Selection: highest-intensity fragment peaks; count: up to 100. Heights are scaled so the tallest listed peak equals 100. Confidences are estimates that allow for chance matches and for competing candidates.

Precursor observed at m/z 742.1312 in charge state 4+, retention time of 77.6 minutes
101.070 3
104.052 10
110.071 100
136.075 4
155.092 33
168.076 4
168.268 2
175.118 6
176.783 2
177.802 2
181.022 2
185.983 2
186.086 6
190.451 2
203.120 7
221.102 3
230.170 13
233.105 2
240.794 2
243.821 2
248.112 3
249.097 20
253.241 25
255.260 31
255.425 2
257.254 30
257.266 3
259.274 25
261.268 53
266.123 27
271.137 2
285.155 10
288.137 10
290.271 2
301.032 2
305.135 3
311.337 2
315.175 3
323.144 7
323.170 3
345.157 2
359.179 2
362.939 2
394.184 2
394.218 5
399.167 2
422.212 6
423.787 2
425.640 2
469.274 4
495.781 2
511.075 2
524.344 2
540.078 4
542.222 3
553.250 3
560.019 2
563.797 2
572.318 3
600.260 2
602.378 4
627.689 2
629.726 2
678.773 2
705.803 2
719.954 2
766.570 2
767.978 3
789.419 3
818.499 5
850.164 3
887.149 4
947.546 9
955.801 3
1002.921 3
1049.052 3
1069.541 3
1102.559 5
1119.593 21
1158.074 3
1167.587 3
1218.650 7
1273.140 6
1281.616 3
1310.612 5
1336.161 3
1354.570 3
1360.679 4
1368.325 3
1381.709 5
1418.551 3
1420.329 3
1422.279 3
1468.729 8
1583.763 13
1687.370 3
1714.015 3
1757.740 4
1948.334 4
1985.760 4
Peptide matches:
#1 HQGVMVGMGQK[TMT6plex]DSYVGDEAQSK[TMT6plex]R | confident
Modified residues: a TMT 6/10/11-plex tag on K11 and a TMT 6/10/11-plex tag on K22; Elemental formula: C119[13C]8H207N35[15N]2O40S2; Calculated mass: 2964.4952 Da; Explained intensity: 44%; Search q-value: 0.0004; Residues the ladder does not order: H1-Q2, V6-K11, G16-D17, A19-K22
Ions assigned: 101.07 (imm(Q)) | 104.05 (imm(M)) | 110.07 (imm(H)) | 136.08 (imm(Y)) | 175.12 (y1) | 230.17 (intact tag) | 248.11 (b2-H2O) | 249.10 (b2-NH3) | 266.12 (b2) | 285.16 (int QGV) | 288.14 (int GVM) | 305.14 (b3-H2O) | 323.14 (b3) | 345.16 (int VGMG) | 394.22 (a4) | 422.21 (b4) | 553.25 (b5) | 602.38 (y3-NH3) | 818.50 (y5) | 947.55 (y6) | 1102.56 (y8-NH3) | 1119.59 (y8) | 1218.65 (y9) | 1381.71 (y10) | 1468.73 (y11) | 1583.76 (y12)

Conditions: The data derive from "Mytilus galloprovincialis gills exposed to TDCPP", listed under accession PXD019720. The sample under study is from Mytilus galloprovincialis. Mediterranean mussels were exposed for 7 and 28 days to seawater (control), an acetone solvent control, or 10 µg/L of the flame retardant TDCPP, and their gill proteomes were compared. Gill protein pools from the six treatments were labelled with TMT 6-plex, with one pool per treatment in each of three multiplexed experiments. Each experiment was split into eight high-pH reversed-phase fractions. Sample details: run type: fraction series; material: gills; mixed conditions: control, solvent control (acetone) and TDCPP 10 µg/L at 7 and 28 days; extract: high pH reversed-phase peptide fraction; fraction: fraction 4. Peptides were generated by digestion with trypsin. Mass spectrometer used: LTQ Orbitrap Elite.